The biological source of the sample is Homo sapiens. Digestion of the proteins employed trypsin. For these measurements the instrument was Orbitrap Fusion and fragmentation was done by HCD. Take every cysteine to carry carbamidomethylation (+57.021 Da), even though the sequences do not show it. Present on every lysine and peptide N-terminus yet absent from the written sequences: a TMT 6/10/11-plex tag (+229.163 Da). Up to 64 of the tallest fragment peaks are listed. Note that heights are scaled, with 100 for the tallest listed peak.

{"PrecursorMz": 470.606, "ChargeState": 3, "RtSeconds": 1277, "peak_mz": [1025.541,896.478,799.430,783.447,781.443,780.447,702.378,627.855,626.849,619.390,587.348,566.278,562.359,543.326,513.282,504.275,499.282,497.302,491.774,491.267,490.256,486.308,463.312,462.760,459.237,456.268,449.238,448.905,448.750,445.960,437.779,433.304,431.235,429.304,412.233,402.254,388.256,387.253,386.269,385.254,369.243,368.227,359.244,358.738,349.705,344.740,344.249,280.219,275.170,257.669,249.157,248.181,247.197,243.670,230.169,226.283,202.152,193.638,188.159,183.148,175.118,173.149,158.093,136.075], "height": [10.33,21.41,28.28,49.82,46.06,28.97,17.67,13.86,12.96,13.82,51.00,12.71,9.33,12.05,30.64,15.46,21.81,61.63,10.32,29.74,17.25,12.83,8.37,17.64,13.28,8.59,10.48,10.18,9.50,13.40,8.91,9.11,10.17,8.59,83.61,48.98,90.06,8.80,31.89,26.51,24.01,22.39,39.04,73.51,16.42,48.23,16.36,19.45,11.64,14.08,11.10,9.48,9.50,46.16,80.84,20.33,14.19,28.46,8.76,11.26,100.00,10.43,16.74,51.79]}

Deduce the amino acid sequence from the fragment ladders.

Neutral precursor mass: 1408.796 Da, from m/z 470.606 at charge 3+.

y ladder as read from the C-terminus, with water plus a proton (19.018) as the base:
y1 175.118: +156.100 = R
y3 385.254: +210.136 = possibly L/I + P (order not shown)
y4 486.308: +101.054 = T
y5 587.348: +101.040 = T
y6 702.378: +115.030 = D
y7 799.430: +97.052 = P
y8 896.478: +97.048 = P
Step from the final y ion to the whole peptide (MH+): 513.33 = possibly Q + R, after taking off the terminal +229.16 (order not shown)

Here is the b series, read from the N-terminus and starting from a proton (1.007):
b1 386.269: +385.262 = R with the terminal +229.16
b ion 1025.541: +639.272 = a gap (residues unknown)
Step from the final b ion to the whole peptide (MH+ - H2O): 366.25 = a gap (residues unknown)

The complement of y 896.478 lies 128.06 from b 386.269: Q

Result: RQPPDTT(210.136 Da)R, incomplete where a mass is shown.

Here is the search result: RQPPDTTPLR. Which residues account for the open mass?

210.136: PL, 210.137 by calculation
Total: 1408.799 Da calculated, 1408.796 Da from the precursor.

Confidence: 99%
Peak assignments: y1-17 at 158.093, y1 at 175.118, b1^2 at 193.638, cleaved tag at 230.169, b2-17^2 at 249.157, b2^2 at 257.669, y3-17 at 368.227, y3 at 385.254, b1 at 386.269, b5^2 at 412.233, y8^2 at 448.750, b6^2 at 462.760, y4 at 486.308, b2-17 at 497.302, b7-18^2 at 504.275, b7^2 at 513.282, y5 at 587.348, y6 at 702.378, y7 at 799.430, y8 at 896.478, b7 at 1025.541